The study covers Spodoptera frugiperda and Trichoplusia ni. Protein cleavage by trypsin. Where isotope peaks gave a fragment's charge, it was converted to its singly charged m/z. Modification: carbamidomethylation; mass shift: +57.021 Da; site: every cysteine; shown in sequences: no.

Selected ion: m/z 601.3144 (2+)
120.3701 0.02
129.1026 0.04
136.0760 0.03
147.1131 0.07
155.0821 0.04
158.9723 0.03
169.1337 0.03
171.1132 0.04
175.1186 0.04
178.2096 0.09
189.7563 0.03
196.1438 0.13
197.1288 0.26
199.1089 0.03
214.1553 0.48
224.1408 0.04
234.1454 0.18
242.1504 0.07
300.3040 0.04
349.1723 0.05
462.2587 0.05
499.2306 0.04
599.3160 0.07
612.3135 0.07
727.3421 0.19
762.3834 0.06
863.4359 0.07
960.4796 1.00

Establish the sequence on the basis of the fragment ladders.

Precursor record: m/z 601.3144 | charge 2+ | neutral mass 1200.614 Da.

From the C-terminus, the y series, with water plus one proton (19.018) as its origin:
y1 147.1131: +128.0953 = K
y2 234.1454: +87.0323 = S
y3 349.1723: +115.0269 = a mass that would fit D
y4 462.2587: +113.0864 = L/I
y5 599.3160: +137.0573 = H
y6 762.3834: +163.0674 = Y
y7 863.4359: +101.0525 = T
y8 960.4796: +97.0437 = P
Gap from the last y ion to MH+: 241.14 = a gap, perhaps L/I + Q

Sequence with mass gaps: [241.14]PTYHL[115.0269]SK. L stands for leucine or isoleucine, which have the same mass.

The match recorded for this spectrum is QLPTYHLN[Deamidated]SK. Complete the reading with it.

- QL: calculated 241.143, observed 241.14
- N[Deamidated]: calculated 115.027, observed 115.0269
The whole peptide comes to 1200.614 Da, against 1200.614 measured.

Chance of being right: 0.99
Assignments: 960.4796 y8, 214.1553 a2, 727.3421 int(PTYHLN[Deamidated]), 234.1454 y2, 242.1504 b2, 863.4359 y7, 147.1131 y1, 612.3135 int(PTYHL), 599.3160 y5, 762.3834 y6, 462.2587 y4, 349.1723 y3, 129.1026 y1-H2O, 171.1132 int(PT-CO), 499.2306 int(PTYH), 224.1408 b2-H2O, 199.1089 int(PT), 136.0760 imm Y